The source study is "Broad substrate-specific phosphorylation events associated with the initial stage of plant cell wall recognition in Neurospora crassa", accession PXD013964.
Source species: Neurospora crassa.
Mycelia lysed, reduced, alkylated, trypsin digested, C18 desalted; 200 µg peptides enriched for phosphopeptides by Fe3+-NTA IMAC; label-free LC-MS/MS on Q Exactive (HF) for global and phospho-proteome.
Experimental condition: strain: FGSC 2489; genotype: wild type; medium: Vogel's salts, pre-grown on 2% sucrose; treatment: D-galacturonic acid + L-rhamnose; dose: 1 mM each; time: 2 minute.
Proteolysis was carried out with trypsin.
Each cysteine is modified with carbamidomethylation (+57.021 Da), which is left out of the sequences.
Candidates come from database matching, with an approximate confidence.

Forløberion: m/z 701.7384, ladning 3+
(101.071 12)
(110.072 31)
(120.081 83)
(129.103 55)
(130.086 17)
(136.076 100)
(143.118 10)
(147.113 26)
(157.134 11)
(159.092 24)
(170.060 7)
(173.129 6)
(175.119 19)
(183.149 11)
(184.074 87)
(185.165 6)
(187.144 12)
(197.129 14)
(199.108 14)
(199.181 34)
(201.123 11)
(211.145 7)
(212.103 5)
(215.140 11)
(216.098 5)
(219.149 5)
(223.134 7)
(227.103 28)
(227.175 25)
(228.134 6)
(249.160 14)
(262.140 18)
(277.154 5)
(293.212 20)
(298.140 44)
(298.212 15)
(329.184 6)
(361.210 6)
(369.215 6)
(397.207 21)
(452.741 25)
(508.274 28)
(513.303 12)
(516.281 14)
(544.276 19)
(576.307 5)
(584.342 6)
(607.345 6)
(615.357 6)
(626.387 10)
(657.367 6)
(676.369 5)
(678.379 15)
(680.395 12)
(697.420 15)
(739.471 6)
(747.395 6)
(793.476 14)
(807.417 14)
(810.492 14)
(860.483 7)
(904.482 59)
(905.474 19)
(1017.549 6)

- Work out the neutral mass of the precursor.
  Multiplying (m/z − 1.00728) by 3 gives a neutral mass of 2102.193 Da.

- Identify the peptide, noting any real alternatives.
  1. LLAITNLAYILPEAVFVDK [high]

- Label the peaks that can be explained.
  120.081 imm. F | 129.103 y1-H2O | 130.086 y1-NH3 | 136.076 imm. Y | 147.113 y1 | 183.149 LP-CO internal | 187.144 IT-CO internal | 197.129 IT-H2O internal | 199.108 PE-CO internal | 199.181 a2 | 211.145 LP internal | 215.140 IT internal | 216.098 TN internal | 227.103 PE internal | 227.175 b2 | 228.134 NL internal | 249.160 YI-CO internal | 262.140 y2 | 277.154 YI internal | 298.140 PEA internal | 298.212 b3 | 329.184 ITN internal | 361.210 y3 | 397.207 PEAV internal | 452.741 y8++ | 508.274 y4 | 544.276 PEAVF internal | 607.345 y5 | 626.387 b6 | 678.379 y6 | 739.471 b7 | 793.476 b8-NH3 | 807.417 y7 | 904.482 y8 | 1017.549 y9